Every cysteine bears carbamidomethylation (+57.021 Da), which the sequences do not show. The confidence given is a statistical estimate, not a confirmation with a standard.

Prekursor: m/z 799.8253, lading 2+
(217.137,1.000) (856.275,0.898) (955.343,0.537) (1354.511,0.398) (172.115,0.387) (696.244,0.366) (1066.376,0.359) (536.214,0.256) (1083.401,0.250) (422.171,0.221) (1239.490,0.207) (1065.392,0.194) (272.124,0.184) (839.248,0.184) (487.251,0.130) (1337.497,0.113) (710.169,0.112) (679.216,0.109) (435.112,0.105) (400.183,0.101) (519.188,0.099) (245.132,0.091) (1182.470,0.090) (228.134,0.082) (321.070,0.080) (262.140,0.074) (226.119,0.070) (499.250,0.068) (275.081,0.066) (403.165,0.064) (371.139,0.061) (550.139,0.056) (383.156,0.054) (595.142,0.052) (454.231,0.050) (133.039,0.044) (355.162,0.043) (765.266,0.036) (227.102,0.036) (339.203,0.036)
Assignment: MIN(deam)GVQVCCNCDK, 99%
PTMs: deamidation on N3 | Formula: C61H103N19O23S4 | Calculated mass: 1597.6357 Da | Share of listed intensity explained: 82% | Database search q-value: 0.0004
Peak identities: 217.14 a2, 228.13 internal-VQ, 245.13 b2, 262.14 y2, 272.12 internal-N(deam)GV, 275.08 internal-CN, 321.07 internal-CC, 400.18 internal-N(deam)GVQ, 422.17 y3, 435.11 internal-CCN, 519.19 y4-NH3, 536.21 y4, 550.14 internal-CNCD, 595.14 internal-CCNC, 679.22 y5-NH3, 696.24 y5, 839.25 y6-NH3, 856.28 y6, 955.34 y7, 1065.39 y8-H2O, 1066.38 y8-NH3, 1083.40 y8, 1182.47 y9, 1239.49 y10, 1354.51 y11

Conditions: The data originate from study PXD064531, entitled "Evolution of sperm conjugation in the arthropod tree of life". Recorded for this sample: organism: Cuerna striata; material: spermatostyles (pooled from several males); extract: SDS-PAGE gel slice, in-gel tryptic digest; fraction: gel slice 4. The protease used was trypsin. The peptides were measured on Orbitrap Fusion Lumos.